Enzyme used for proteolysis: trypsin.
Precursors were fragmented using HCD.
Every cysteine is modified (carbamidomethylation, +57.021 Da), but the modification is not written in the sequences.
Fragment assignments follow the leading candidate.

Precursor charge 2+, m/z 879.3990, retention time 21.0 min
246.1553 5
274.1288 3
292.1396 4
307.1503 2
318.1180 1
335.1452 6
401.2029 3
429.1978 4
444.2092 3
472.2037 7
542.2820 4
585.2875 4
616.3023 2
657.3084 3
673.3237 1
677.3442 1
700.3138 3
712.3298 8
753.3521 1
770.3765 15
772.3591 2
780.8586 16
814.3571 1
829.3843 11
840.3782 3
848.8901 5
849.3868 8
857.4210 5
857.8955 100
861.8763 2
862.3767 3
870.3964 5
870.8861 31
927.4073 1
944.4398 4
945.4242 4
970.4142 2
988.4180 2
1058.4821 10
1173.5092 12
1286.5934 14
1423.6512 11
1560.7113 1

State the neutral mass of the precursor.
1756.783 Da, the result of (m/z minus 1.00728) times 2.

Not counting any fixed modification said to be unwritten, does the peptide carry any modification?
Yes. Reportable: carbamylation on the N-terminus.

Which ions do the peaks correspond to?
y2 246.1553, a3 307.1503, b3 335.1452, a4 444.2092, b4 472.2037, b5 585.2875, y6 616.3023, y7 673.3237, b6 700.3138, y14 2+ 712.3298, y8-NH3 753.3521, y8 770.3765, y15 2+ 780.8586, b7 814.3571, y16 2+ 829.3843, y9-NH3 840.3782, prec-H2O 2+ 870.3964, prec-NH3 2+ 870.8861, y10-NH3 927.4073, y10 944.4398, b9-H2O 970.4142, b9 988.4180, y11 1058.4821, y12 1173.5092, y13 1286.5934, y14 1423.6512, y15 1560.7113

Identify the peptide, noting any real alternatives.
(+43.01)-GPHHLDNSSPGPGSEAR [confident]